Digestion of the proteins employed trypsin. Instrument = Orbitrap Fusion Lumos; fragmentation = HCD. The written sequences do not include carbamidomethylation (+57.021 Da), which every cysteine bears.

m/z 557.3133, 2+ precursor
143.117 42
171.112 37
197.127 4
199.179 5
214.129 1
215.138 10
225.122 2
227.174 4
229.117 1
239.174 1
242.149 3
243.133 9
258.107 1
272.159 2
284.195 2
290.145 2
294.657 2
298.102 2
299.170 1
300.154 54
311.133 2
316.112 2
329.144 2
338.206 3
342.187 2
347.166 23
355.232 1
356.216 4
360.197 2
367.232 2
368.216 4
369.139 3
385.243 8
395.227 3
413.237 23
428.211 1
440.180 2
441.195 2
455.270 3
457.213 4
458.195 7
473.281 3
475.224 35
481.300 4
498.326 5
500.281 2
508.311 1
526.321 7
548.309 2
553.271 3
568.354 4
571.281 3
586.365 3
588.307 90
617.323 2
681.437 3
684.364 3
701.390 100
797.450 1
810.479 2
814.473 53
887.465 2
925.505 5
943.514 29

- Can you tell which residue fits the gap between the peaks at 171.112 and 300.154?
  The interval measures 129.042 and matches glutamate (E), residue mass 129.043.

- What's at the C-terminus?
  That is aspartate (D).

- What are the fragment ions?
  - 701.390: y6
- 588.307: y5
- 300.154: b3
- 814.473: y7
- 143.117: a2
- 171.112: b2
- 475.224: y4
- 943.514: y8
- 413.237: b4
- 347.166: y3
- 215.138: int. LE-CO
- 243.133: int. LE
- 385.243: a4
- 526.321: b5
- 458.195: y4-NH3
- 925.505: y8-H2O
- 199.179: int. II-CO
- 498.326: a5
- 227.174: int. II
- 457.213: y4-H2O
- 356.216: int. LEI
- 684.364: y6-NH3
- 338.206: int. LEI-H2O
- 455.270: int. LQGR
- 395.227: b4-H2O
- 242.149: int. LQ
- 571.281: y5-NH3
- 548.309: p-H2O^2+
- 272.159: a3
- 225.122: int. LE-H2O
- 342.187: int. QGR
- 294.657: y5^2+
- 290.145: y2
- 508.311: b5-H2O
- 214.129: int. GR
- 797.450: y7-NH3
- 299.170: int. LQG
- 355.232: int. ILQ

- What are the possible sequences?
  GLEIILQGRD
How sure: confident, 99%
Other contenders: -

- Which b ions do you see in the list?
  b2, b3, b4 and b5.

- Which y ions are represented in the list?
  y2, y3, y4, y5, y6, y7 and y8.